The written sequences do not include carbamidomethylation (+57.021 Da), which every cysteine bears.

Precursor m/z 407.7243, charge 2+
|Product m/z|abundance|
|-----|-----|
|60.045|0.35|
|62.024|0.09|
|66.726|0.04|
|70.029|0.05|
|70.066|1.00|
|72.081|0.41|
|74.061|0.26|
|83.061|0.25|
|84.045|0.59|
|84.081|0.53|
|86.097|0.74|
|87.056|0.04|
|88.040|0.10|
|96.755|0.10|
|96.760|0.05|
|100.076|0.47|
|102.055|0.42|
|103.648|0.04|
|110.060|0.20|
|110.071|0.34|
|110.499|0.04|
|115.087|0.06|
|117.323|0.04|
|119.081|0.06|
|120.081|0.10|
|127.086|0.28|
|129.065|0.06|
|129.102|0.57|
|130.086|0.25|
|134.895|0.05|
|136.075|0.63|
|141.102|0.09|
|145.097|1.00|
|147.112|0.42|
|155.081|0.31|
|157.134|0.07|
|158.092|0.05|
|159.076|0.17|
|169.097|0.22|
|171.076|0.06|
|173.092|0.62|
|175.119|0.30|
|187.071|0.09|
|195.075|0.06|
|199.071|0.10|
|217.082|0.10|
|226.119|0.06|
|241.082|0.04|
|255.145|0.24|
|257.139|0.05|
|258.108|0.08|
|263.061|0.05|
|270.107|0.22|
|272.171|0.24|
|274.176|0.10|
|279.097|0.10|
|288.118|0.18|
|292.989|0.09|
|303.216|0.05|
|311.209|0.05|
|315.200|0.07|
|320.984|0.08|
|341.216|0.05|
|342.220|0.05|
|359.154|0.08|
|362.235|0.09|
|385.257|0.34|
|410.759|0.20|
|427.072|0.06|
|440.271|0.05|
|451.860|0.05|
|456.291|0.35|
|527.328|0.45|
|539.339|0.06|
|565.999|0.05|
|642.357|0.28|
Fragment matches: y1+ +R 175.119, y2+ +P 272.171, y3+ +L 385.257, y4+ +A 456.291, y5+ +A 527.328, y6+ +D 642.357, b2+ +AT 173.092, b3+ +D 288.118, b4+ +A 359.154, y1-NH3+ 158.092, y2-NH3+ 255.145, b2-H2O+ 155.081, b3-H2O+ 270.107, a2+ 145.097, DA-CO internal 159.076, DA internal 187.071, TD-H2O internal 199.071, TD internal 217.082, DAA internal 258.108, imm. P 70.066, imm. T 74.061, imm. L/I 86.097, imm. D 88.040
Candidate peptides:
1. ATDAALPR (near certain, 99%)
Modified residues: none
Intensity explained: 46%
Backbone bonds with an ion: 6 of 7
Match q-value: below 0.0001
Protein: glycerol-3-phosphate dehydrogenase (TRIADDRAFT_64277, B3S890)
Location: 539-546
Precursor neutral mass: 813.434 Da
Order not fixed by the main ion series: A1-T2

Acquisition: The sample is from Trichoplax sp. H2. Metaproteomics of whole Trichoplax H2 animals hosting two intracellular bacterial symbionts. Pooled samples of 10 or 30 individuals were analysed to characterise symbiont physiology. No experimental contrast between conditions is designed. Conditions of this sample: material: whole animals. Protease: trypsin. Spectra were recorded on Q Exactive using HCD fragmentation.